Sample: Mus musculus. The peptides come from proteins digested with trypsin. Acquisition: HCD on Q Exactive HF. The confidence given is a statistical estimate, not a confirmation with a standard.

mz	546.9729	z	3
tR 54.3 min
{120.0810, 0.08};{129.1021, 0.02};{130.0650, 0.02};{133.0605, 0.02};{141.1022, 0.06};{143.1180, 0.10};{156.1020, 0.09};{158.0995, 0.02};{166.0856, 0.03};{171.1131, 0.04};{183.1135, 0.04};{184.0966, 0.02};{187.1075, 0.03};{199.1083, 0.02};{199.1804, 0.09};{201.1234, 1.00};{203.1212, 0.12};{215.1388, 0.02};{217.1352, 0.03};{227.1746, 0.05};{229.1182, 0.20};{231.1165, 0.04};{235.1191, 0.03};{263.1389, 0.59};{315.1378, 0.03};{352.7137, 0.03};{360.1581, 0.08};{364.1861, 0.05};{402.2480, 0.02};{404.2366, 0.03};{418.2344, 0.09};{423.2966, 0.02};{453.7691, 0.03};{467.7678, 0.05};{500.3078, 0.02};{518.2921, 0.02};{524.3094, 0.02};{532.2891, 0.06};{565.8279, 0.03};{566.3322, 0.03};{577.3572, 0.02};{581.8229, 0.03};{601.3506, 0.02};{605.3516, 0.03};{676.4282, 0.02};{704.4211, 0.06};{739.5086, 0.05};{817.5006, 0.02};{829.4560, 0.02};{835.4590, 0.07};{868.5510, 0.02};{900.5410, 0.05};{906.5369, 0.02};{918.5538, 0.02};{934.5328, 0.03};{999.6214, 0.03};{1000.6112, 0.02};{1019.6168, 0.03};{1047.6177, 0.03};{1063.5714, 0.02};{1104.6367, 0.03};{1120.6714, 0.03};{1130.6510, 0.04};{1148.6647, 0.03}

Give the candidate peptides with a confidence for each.
- DIMVTIRPHVLTPF	firm, 99%

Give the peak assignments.
166.0856 -> y1, 263.1389 -> y2, 364.1861 -> y3, 229.1182 -> b2, 360.1581 -> b3, 829.4560 -> b7, 1063.5714 -> b9, 532.2891 -> b9++, 581.8229 -> b10++, 201.1234 -> a2, 171.1131 -> TP-CO internal, 199.1083 -> TP internal, 203.1212 -> MV-CO internal, 215.1388 -> TI internal, 231.1165 -> MV internal, 235.1191 -> PH internal, 120.0810 -> immonium F

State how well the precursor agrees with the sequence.
Against the calculated m/z of 546.9727, the error is +0.3 ppm.

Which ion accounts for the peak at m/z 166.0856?
That peak, m/z 166.0856, is y1: the last residue (F), charge 1+.

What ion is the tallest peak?
The signal at m/z 201.1234 is annotated a2: the first 2 residues (DI), charge 1+, minus CO.